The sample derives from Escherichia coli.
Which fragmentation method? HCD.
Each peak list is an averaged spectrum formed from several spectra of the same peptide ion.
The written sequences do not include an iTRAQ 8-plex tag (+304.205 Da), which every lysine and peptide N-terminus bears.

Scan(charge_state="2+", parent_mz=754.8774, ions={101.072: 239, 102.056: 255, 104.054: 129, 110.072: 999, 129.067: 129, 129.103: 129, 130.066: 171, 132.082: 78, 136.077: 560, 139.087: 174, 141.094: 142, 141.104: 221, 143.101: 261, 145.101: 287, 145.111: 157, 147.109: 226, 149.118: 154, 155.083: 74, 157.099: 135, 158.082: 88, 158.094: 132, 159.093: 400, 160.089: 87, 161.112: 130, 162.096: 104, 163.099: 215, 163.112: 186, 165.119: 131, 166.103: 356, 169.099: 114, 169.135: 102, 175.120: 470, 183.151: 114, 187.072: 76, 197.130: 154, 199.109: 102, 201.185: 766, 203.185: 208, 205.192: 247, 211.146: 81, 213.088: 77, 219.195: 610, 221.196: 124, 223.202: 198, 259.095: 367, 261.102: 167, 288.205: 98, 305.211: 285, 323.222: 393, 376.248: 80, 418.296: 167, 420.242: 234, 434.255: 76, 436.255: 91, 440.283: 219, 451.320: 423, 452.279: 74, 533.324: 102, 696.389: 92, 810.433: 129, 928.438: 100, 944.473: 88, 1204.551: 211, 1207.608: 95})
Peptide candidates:
1) FEEYAWFGR, very likely
Theoretical neutral mass: 1507.7403 Da
Explained intensity: 18%
Cleavages seen: 4 of 8
Protein: Periplasmic nitrate reductase (napA, P33937)
Location: 630-638
Stretches of unproven order: E3-A5, W6-G8
Peak identities: 136.077 -> immonium Y | 175.120 -> y1 | 159.093 -> immonium W | 305.211 -> whole tag | 102.056 -> immonium E | 158.094 -> y1-NH3 | 928.438 -> y7 | 944.473 -> b5 | 452.279 -> b1